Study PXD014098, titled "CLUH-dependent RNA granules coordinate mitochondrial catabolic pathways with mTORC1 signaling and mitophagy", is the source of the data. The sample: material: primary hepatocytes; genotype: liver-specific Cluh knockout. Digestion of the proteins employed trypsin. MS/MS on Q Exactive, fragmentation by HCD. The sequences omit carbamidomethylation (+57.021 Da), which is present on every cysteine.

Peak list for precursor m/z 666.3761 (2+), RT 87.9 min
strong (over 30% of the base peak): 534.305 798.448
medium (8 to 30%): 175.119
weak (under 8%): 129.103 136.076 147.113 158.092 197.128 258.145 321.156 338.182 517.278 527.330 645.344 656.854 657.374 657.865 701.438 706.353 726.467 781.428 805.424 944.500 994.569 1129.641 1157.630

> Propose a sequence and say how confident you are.
LGSLRVGDPVYR, confident

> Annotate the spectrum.
136.08: imm Y
158.09: y_1-NH3
175.12: y_1
197.13: PV internal
258.15: b_3
321.16: y_2-NH3
338.18: y_2
517.28: y_4-NH3
527.33: b_5
534.31: y_4
657.37: precursor-H2O++
657.87: precursor-NH3++
706.35: y_6
781.43: b_8-NH3
798.45: b_8
805.42: y_7
944.50: y_8-NH3
994.57: b_10
1129.64: a_11
1157.63: b_11

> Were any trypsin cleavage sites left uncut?
Missed sites: 1, after R5.

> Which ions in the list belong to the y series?
y1, y2, y4, y6 and y7.